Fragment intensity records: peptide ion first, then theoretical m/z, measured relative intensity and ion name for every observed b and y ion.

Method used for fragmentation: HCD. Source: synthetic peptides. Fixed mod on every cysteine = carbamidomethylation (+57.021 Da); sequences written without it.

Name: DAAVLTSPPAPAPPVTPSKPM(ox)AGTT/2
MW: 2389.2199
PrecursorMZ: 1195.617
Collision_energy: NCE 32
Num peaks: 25
187.071 7 b2
258.108 49 b3
357.177 51 b4
470.261 16 b5
571.309 8 b6
593.260 25 y6
650.334 13 y13²⁺
658.341 5 b7
721.355 4 y7
734.379 3 y15²⁺
755.393 1 b8
769.898 1 y16²⁺
818.424 4 y17²⁺
866.951 100 y18²⁺
905.440 20 y9
910.467 3 y19²⁺
923.483 2 b10
1006.487 7 y10
1091.573 1 b12
1202.609 3 y12
1299.661 20 y13
1370.698 1 y14
1467.751 6 y15
1669.880 2 b18
1732.894 1 y18

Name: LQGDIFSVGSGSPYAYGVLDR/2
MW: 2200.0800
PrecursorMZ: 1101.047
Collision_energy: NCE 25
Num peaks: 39
175.119 8 y1
242.150 12 b2
290.146 6 y2
299.171 2 b3
403.230 14 y3
414.198 21 b4
502.298 3 y4
527.282 12 b5
559.320 22 y5
671.325 1 y13²⁺
674.351 13 b6
722.383 13 y6
761.383 9 b7
764.376 1 y15²⁺
793.420 12 y7
837.910 1 y16²⁺
860.451 16 b8
917.473 4 b9
956.484 2 y8
980.476 3 y19²⁺
1004.505 5 b10
1044.505 4 y20²⁺
1053.536 42 y9
1061.526 3 b11
1140.568 12 y10
1148.558 10 b12
1197.590 26 y11
1284.622 18 y12
1341.643 100 y13
1408.674 2 b14
1440.712 20 y14
1479.711 2 b15
1527.744 37 y15
1642.775 3 b16
1674.812 25 y16
1787.896 2 y17
1798.865 1 b18
1911.949 1 b19
1959.945 4 y19

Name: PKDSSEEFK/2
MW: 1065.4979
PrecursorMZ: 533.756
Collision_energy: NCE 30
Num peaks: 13
147.113 32 y1
226.155 27 b2
294.181 29 y2
341.182 9 b3
423.224 7 y3
485.230 32 y8²⁺
639.298 3 y5
644.289 2 b6
726.330 20 y6
773.331 15 b7
841.357 100 y7
920.400 7 b8
969.452 30 y8